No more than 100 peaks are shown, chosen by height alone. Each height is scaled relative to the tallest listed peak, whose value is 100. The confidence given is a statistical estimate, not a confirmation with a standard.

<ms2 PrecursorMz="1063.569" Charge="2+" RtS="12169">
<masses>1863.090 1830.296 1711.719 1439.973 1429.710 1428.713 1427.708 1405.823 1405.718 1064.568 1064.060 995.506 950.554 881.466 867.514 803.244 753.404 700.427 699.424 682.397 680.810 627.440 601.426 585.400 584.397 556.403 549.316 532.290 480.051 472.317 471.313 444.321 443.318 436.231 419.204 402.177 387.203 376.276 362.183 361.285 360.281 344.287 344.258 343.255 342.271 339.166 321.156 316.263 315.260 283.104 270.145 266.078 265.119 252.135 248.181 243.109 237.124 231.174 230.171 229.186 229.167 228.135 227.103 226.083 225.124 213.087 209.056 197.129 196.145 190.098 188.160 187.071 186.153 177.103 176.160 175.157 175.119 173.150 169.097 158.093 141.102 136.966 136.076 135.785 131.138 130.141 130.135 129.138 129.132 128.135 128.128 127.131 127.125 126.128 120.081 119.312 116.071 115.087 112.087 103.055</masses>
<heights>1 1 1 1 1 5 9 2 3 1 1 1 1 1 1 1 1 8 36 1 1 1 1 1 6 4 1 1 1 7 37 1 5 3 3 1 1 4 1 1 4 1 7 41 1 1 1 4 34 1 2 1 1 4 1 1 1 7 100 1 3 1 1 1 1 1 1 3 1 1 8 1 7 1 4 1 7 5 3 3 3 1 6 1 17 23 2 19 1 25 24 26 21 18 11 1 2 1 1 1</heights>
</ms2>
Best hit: [+229.1629]-IQLDPATYNQGFIGGFR
Probability: 0.99
Modified residues: a TMT 6/10/11-plex tag on the N-terminus | Chemical formula: C95[13C]4H149N24[15N]O27 | Backbone bonds with an ion: 11 of 16 | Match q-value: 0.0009 | Organism: Emiliania huxleyi | Neutral mass: 2125.123 Da | Order taken from the database: P5-A6, T7-Y8, G11-F12, G14-F16
Annotated peaks: 175.119 = y1, 436.231 = y4, 549.316 = y5, 753.404 = y7, 881.466 = y8, 995.506 = y9, 1427.708 = y13, 343.255 = b1, 471.313 = b2, 584.397 = b3, 699.424 = b4, 867.514 = b6, 158.093 = y1-NH3, 362.183 = y3-NH3, 419.204 = y4-NH3, 532.290 = y5-NH3, 682.397 = b4-NH3, 950.554 = b7-H2O, 315.260 = a1, 443.318 = a2, 556.403 = a3, 141.102 = int. PA-CO, 169.097 = int. PA, 213.087 = int. DP, 228.135 = int. IGG, 237.124 = int. TY-CO, 243.109 = int. NQ, 252.135 = int. PAT-H2O, 265.119 = int. TY, 270.145 = int. PAT, 112.087 = imm R-NH3, 120.081 = imm F, 136.076 = imm Y, 230.171 = intact tag, 126.128 = tag reporter, 127.125 = tag reporter, 127.131 = tag reporter, 128.128 = tag reporter, 128.135 = tag reporter, 129.132 = tag reporter, 129.138 = tag reporter, 130.135 = tag reporter, 130.141 = tag reporter, 131.138 = tag reporter, 231.174 = intact tag 13C, 316.263 = a1 13C, 344.258 = b1 13C, 444.321 = a2 13C, 472.317 = b2 13C, 585.400 = b3 13C, 700.427 = b4 13C, 1428.713 = y13 13C, 1429.710 = y13 13C2

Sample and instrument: Biological source: Emiliania huxleyi. Cleaved with trypsin. The mass spectrometer used was Q Exactive HF, with HCD as the fragmentation method.